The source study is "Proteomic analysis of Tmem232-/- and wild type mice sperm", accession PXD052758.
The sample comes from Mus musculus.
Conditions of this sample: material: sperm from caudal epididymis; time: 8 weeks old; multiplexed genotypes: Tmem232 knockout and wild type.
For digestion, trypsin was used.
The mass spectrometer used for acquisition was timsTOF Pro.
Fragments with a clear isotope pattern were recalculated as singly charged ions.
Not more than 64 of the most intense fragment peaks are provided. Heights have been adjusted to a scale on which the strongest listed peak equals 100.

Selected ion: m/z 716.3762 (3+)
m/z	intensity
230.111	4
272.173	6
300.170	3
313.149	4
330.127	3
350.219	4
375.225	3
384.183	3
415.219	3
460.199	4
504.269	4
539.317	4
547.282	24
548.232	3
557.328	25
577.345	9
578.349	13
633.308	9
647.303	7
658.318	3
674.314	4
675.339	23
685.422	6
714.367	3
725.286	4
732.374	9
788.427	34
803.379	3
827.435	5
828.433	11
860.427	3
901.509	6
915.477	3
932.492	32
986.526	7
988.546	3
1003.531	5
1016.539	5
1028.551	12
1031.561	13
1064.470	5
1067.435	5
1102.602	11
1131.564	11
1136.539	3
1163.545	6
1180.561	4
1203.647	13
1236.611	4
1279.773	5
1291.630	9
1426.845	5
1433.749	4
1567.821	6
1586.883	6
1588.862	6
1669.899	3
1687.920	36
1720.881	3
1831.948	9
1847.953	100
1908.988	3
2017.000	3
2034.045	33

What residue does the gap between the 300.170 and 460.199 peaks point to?
The match is cysteine (C) with carbamidomethylation: gap 160.029, residue mass 160.031.

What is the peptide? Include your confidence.
LWC[Carbamidomethyl]TC[Carbamidomethyl]FRPELVKPALEK
Match confidence: secure, 99%
Alternatives: nothing close

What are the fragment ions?
a2 at 272.173, b2 at 300.170, b3 at 460.199, y5-H2O at 539.317, y5 at 557.328, y6 at 685.422, y15-H2O^2 at 915.477, y11 at 1279.773, y12 at 1426.845, y13 at 1586.883, y14-H2O at 1669.899, y14 at 1687.920, y15 at 1847.953, y16-NH3 at 2017.000, y16 at 2034.045